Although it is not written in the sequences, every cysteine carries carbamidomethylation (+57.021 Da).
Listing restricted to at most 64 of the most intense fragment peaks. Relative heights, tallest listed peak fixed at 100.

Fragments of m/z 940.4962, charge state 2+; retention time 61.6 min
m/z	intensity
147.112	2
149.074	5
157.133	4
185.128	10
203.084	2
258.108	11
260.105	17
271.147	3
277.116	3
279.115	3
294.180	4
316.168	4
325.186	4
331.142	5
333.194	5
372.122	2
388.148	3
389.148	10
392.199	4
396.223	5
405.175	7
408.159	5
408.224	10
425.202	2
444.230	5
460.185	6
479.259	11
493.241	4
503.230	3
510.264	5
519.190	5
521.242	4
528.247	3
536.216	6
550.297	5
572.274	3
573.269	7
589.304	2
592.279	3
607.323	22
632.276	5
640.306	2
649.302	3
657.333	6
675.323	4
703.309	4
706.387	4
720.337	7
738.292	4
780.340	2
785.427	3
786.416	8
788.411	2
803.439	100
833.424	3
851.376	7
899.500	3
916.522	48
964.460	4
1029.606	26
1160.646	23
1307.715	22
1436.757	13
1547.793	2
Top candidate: LAMQEFMILPVGAANFK - 99%
Modified residues: none
Calculated mass: 1878.9736 Da
Error: +2.3 ppm
Intensity explained: 85%
Cleavages seen: 15 of 16
Precursor neutral mass: 1878.978 Da
Order not fixed by the main ion series: L1-A2
Ions assigned: 147.112: y1 | 294.180: y2 | 408.224: y3 | 479.259: y4 | 550.297: y5 | 607.323: y6 | 706.387: y7 | 803.439: y8 | 916.522: y9 | 1029.606: y10 | 1160.646: y11 | 1307.715: y12 | 1436.757: y13 | 185.128: b2 | 316.168: b3 | 444.230: b4 | 573.269: b5 | 720.337: b6 | 851.376: b7 | 964.460: b8 | 786.416: y8-NH3 | 899.500: y9-NH3 | 1547.793: y14-NH3 | 703.309: b6-NH3 | 157.133: a2 | 203.084: int AM | 258.108: int QE | 260.105: int MQ | 277.116: int EF | 279.115: int FM | 325.186: int PVGA | 331.142: int AMQ | 389.148: int MQE | 392.199: int FMI | 396.223: int PVGAA | 405.175: int QEF | 408.159: int EFM | 460.185: int AMQE | 510.264: int PVGAAN | 521.242: int EFMI | 536.216: int MQEF

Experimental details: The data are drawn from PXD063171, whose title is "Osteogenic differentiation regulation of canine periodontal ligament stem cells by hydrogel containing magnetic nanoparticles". Sample origin: Canis lupus lupus. Conditions of this sample: material: periodontal ligament stem cells. Proteolytic enzyme: trypsin. Source instrument: Q Exactive.